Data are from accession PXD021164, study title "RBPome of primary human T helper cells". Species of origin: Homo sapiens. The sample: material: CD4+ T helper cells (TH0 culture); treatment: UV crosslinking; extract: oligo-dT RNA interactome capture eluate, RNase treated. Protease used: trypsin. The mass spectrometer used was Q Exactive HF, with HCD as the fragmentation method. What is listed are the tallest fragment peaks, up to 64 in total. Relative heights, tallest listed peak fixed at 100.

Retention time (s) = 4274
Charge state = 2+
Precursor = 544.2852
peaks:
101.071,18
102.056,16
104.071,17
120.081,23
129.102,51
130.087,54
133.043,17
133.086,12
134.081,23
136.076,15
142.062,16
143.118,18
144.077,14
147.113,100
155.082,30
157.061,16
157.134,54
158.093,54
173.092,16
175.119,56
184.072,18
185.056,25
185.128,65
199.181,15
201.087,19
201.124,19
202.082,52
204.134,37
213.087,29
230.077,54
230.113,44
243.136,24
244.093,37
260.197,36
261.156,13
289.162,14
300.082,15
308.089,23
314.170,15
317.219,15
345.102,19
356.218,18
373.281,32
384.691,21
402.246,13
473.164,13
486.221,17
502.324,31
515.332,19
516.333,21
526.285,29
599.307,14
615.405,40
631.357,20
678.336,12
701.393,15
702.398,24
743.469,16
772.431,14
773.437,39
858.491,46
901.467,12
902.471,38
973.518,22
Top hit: [Carbamidomethyl]-GDDQLELIK
Chance of being right: 80%
Also possible: GD[Carbamidomethyl]DQLELIK (10%)
Same sequence; the site is what is uncertain.
Neutral mass: 1086.556 Da
Fragment annotation, assuming the first: [(101.071, "immonium Q"), (102.056, "immonium E"), (129.102, "y1-H2O"), (130.087, "y1-NH3"), (147.113, "y1"), (202.082, "a2"), (230.077, "b2"), (260.197, "y2"), (345.102, "b3"), (356.218, "internal-LEL"), (373.281, "y3"), (473.164, "b4"), (486.221, "internal-DQLE"), (502.324, "y4"), (615.405, "y5"), (743.469, "y6"), (858.491, "y7"), (973.518, "y8")]